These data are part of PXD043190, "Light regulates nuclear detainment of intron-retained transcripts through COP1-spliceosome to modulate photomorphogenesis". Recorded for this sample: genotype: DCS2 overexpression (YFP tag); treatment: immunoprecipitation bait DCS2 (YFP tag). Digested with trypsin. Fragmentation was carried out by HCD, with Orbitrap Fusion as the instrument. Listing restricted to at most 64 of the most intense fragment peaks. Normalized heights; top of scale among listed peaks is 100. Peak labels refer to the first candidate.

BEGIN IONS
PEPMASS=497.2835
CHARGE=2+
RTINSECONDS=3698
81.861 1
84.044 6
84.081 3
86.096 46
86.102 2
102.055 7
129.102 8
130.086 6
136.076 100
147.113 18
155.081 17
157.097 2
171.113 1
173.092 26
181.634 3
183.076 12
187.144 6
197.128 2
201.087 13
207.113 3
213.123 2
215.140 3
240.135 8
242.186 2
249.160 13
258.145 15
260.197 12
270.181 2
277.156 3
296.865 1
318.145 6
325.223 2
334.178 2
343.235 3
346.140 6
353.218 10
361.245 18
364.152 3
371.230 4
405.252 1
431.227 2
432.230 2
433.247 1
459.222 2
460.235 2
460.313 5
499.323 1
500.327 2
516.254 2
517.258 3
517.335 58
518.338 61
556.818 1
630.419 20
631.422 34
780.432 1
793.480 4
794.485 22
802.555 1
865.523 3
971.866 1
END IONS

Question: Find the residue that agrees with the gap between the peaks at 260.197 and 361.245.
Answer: The interval measures 101.048 and matches threonine (T), residue mass 101.048.

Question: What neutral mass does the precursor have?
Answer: The calculation (m/z − 1.00728) × 2 returns 992.552 Da.

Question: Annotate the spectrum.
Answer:
y1 +K	147.113
y2 +I	260.197
y3 +T	361.245
y4 +V	460.313
y5 +G	517.335
y6 +L	630.419
y7 +Y	793.480
b2 +EA	201.087
b3 +Y	364.152
y1-H2O	129.102
y1-NH3	130.086
y2-H2O	242.186
y3-H2O	343.235
y5-H2O	499.323
b2-H2O	183.076
b3-H2O	346.140
b4-H2O	459.222
a1	102.055
a2	173.092
internal-GV	157.097
internal-LG	171.113
internal-TI-CO	187.144
internal-TI-H2O	197.128
internal-TI	215.140
internal-GVT-H2O	240.135
internal-YL-CO	249.160
internal-GVT	258.145
internal-LGV	270.181
internal-YL	277.156
internal-YLG	334.178
internal-LGVT	371.230
internal-YLGV	433.247
imm(E-H2O)	84.044
imm(K-NH3)	84.081
imm(L/I)	86.096
imm(Y)	136.076

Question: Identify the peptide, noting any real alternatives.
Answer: EAYLGVTIK, 99%

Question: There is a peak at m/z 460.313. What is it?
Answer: m/z 460.313 = y4; the last 4 residues (VTIK), charge 1+.

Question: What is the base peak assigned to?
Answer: The identity of the m/z 136.076 peak is imm(Y): the immonium ion of tyrosine.